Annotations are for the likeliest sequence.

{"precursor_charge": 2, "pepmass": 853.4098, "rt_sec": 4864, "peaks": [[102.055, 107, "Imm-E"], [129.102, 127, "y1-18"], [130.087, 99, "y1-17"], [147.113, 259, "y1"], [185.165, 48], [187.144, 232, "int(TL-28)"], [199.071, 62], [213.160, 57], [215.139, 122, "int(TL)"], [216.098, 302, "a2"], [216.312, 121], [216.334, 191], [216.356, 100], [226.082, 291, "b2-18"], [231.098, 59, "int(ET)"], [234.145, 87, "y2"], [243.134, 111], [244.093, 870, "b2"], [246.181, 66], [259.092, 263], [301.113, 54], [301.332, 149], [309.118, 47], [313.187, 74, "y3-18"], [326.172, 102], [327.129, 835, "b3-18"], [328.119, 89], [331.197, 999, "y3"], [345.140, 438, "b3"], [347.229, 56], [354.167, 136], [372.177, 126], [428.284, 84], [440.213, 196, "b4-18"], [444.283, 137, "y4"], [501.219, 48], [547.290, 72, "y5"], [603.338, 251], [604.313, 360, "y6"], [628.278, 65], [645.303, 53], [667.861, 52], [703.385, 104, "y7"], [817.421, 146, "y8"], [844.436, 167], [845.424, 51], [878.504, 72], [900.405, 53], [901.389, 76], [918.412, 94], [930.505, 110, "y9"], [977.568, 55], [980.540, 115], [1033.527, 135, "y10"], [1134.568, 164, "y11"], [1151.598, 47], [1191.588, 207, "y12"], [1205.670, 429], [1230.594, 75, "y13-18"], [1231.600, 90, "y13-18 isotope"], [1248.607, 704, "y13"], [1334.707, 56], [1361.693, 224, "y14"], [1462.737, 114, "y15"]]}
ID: NETLGGTCLNVGCIPSK
P(correct): 90%
Matched intensity: 69%; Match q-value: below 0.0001; Protein: Dihydrolipoyl dehydrogenase, mitochondrial (Dld, O08749); Protein positions: 73-89; Species: Mus musculus; Residues the ladder does not order: N1-E2
Another precursor seems to contribute: EELEPMVFREVTVK [z=2] - y2 (246.18), b2 (259.09), y3 (347.23), b3 (372.18), b4 (501.22), y7 (878.50), y10 (1205.67), y11 (1334.71)

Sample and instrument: Sample from Mus musculus. Recorded for this sample: strain: C57BL/10J; extract: SDS lysate, MED FASP LysC and trypsin digest. Cleavage enzyme: trypsin. Peptides were fragmented with HCD and the spectra were recorded on Q Exactive HF.